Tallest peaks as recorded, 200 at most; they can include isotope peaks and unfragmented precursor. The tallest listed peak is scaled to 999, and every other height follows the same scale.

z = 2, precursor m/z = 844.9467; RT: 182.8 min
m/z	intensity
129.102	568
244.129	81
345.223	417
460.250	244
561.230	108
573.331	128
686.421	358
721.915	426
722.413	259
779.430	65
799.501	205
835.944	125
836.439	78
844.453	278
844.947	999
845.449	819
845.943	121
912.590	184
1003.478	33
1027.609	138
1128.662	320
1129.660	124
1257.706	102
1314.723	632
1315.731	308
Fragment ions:
mz,ion
345.22,y3 +LGR
460.25,y4 +D
573.33,y5 +I
686.42,y6 +L
799.50,y7 +I
912.59,y8 +L
1027.61,y9 +D
1128.66,y10 +T
1257.71,y11 +E
1314.72,y12 +G
721.92,y13²⁺ +K
779.43,y14²⁺ +D
561.23,b5
1003.48,b9
835.94,prec-H2O²⁺
844.95,prec²⁺
244.13,int DK
722.41,y13²⁺+i
836.44,prec-H2O²⁺+i
845.45,prec²⁺+i
1129.66,y10+i
1315.73,y12+i
Candidate: MDKGETDLILIDLGR
Estimated confidence: 99%
Other contenders: n/a
Modifications: none
Chemical formula: C72H125N19O25S
Theoretical neutral mass: 1687.8815 Da
Error: -1.6 ppm
Explained intensity: 86%
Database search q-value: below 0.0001
Source protein: Phosphoribosylformylglycinamidine synthase (purL, Q88P16)
Location: 819-833
Organism: Pseudomonas putida
Neutral mass: 1687.879 Da

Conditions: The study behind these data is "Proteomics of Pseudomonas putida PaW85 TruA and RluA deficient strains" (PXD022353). Derived from Pseudomonas putida KT2440. Experimental condition: strain: PaW85 (KT2440 isogenic); material: whole cells; genotype: truA deletion; medium: M9 glucose + casamino acids; time: mid-log phase. Enzymatic digestion was performed using trypsin. MS used: LTQ Orbitrap XL.